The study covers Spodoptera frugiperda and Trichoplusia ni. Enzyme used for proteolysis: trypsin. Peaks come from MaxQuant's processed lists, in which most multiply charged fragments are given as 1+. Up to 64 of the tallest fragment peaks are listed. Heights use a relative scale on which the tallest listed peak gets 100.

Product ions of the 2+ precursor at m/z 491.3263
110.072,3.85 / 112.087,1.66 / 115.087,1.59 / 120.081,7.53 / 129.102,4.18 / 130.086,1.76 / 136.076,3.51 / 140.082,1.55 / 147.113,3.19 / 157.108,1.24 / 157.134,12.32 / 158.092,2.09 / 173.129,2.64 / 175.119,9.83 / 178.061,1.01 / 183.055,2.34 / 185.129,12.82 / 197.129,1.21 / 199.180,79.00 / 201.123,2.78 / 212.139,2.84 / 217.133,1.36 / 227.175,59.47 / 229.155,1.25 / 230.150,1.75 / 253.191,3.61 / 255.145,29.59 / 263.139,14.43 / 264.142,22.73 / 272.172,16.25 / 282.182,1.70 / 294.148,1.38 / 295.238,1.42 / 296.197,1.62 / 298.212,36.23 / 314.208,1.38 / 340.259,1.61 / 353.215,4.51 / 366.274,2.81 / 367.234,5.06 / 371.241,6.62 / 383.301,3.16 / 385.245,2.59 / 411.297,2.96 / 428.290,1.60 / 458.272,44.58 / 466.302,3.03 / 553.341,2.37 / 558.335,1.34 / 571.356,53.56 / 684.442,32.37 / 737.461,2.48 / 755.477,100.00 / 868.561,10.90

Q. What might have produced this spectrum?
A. LLALLSVPR
Estimated confidence: 99%

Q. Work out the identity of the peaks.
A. 175.12 -> y1, 272.17 -> y2, 371.24 -> y3, 458.27 -> y4, 571.36 -> y5, 684.44 -> y6, 755.48 -> y7, 868.56 -> y8, 227.18 -> b2, 298.21 -> b3, 411.30 -> b4, 157.11 -> y1-H2O, 158.09 -> y1-NH3, 255.15 -> y2-NH3, 553.34 -> y5-H2O, 737.46 -> y7-H2O, 199.18 -> a2, 383.30 -> a4, 157.13 -> int(LA-CO), 173.13 -> int(LS-CO), 185.13 -> int(LA), 197.13 -> int(VP), 201.12 -> int(LS), 296.20 -> int(LLS-H2O), 314.21 -> int(LLS), 385.25 -> int(ALLS), 112.09 -> imm R-NH3